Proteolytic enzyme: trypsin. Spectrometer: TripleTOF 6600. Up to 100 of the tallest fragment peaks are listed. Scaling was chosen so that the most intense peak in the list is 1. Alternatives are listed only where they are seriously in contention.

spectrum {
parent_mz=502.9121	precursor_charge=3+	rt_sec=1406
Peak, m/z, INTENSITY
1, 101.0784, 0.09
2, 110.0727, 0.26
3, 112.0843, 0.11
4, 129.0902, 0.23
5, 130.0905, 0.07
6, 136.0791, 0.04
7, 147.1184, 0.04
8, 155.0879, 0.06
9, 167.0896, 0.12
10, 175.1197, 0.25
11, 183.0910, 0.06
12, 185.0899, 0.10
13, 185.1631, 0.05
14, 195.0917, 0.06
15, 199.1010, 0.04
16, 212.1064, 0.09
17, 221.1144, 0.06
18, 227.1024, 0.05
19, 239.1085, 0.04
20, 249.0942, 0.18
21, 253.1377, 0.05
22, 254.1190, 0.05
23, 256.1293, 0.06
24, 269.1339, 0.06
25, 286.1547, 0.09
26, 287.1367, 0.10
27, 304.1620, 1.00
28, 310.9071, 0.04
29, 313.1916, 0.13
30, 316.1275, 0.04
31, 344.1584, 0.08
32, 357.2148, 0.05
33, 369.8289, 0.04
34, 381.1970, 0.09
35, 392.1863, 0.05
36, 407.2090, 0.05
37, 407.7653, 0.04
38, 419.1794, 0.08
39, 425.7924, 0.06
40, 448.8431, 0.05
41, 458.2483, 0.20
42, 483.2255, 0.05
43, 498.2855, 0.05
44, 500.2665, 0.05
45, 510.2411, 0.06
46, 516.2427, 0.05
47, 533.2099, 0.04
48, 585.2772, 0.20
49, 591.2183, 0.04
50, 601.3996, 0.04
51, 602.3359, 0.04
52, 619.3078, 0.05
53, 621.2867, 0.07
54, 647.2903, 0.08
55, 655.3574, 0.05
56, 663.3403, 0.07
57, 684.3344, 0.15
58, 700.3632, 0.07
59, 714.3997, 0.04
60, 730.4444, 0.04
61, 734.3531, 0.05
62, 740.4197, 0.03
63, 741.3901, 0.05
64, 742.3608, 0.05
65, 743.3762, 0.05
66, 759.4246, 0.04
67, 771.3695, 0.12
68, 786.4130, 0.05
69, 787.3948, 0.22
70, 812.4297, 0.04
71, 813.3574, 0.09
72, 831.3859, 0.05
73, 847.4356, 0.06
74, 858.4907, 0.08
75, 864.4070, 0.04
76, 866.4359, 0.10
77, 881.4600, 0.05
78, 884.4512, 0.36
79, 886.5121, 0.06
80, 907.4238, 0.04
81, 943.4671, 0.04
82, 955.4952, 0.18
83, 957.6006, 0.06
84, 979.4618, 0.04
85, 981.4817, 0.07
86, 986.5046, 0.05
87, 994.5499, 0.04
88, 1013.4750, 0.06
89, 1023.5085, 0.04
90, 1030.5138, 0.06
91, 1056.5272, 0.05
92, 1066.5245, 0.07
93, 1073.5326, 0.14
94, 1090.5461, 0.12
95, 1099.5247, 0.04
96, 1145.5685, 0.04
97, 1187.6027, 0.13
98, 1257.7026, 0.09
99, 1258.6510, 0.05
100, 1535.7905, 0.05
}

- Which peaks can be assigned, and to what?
  - 175.1197: y1 +R
- 304.1620: y2 +E
- 647.2903: y5 +EVD
- 1090.5461: y9
- 1187.6027: y10 +P
- 1258.6510: y11 +A
- 249.0942: b2 +M[Oxidation]T
- 286.1547: y2-H2O
- 287.1367: y2-NH3
- 986.5046: y8-NH3
- 1073.5326: y9-NH3
- 256.1293: b3-CH4SO

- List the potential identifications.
  M[Oxidation]TAPSSLREVDER
Certainty: very strong, 99%

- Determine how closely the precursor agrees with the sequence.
  With a calculated m/z of 502.9121, the error comes to 0.0 ppm.

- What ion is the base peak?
  m/z 304.1620 is due to y2, that is, the last 2 residues (ER), charge 1+.